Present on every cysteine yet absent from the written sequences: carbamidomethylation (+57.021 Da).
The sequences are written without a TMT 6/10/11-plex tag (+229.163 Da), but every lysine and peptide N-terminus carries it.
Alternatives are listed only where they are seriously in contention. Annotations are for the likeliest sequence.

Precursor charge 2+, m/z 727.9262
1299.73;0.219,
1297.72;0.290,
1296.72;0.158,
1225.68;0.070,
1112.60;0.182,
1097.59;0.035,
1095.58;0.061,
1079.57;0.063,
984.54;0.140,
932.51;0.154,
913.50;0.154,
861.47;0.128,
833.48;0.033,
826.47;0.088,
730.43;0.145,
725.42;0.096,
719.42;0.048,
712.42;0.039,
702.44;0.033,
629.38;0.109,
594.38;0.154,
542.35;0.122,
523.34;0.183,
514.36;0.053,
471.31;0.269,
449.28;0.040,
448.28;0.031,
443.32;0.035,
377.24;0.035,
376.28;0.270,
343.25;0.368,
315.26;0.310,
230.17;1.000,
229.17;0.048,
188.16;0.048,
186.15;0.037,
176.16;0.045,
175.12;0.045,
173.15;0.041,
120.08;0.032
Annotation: 230.17 (intact tag), 343.25 (b1), 315.26 (a1), 376.28 (y1), 471.31 (b2), 523.34 (y2), 1112.60 (y8), 913.50 (y6), 932.51 (b7), 594.38 (y3), 730.43 (b5), 984.54 (y7), 861.47 (b6), 542.35 (b3), 629.38 (b4), 725.42 (y4), 826.47 (y5), 1079.57 (b8), 1095.58 (y8-17), 514.36 (a3), 719.42 (p-17^2), 712.42 (b5-18), 443.32 (a2), 833.48 (a6), 702.44 (a5), 120.08 (F immonium)
ID: IQASTMAFK - 99%
Formula: C60[13C]8H113N13[15N]2O17S
Precursor error: +0.7 ppm
Matched intensity: 79%
Protein: Transgelin-2 (Tagln2, Q5XFX0)
Protein positions: 80-88
Residues the ladder does not order: none

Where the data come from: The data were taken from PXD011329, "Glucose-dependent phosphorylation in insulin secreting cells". organism=Rattus norvegicus. Sample conditions: strain: INS-1E; material: cell lysate; medium: Krebs-Ringer bicarbonate HEPES buffer; multiplexed conditions: high glucose 16.7 mM and low glucose 2.5 mM at 5, 30 and 60 min. Protein digestion was performed with trypsin. Mass spectrometer used: LTQ Orbitrap Elite.